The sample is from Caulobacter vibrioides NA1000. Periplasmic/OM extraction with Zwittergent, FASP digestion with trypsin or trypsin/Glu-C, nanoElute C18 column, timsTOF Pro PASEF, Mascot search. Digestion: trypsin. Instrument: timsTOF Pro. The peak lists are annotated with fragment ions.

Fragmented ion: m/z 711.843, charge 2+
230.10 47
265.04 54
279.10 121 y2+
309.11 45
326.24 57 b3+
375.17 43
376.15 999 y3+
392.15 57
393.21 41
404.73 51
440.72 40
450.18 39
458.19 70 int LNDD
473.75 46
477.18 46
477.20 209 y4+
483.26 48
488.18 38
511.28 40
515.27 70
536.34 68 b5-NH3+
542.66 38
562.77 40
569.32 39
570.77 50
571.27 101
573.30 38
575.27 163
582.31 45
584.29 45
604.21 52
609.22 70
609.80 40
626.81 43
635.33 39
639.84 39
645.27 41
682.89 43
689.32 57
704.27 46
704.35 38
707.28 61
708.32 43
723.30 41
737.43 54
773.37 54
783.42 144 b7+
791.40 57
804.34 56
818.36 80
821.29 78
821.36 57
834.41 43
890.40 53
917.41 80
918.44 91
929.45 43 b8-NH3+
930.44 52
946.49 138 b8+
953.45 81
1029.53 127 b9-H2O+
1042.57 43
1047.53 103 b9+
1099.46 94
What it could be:
* VLILNDDYTPME (confidence 85%)
* another sequence or form (confidence 15%)
Modifications: none | Theoretical neutral mass: 1421.6748 Da | Intensity explained: 42% | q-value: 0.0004 | Source protein: ATP-dependent Clp protease adapter protein ClpS (clpS, B8GZM8) | Observed mass: 1421.671 Da | Specificity: one end was not made by the enzyme | Residues whose order the peaks leave open: V1-I3, L4-D7, M11-E12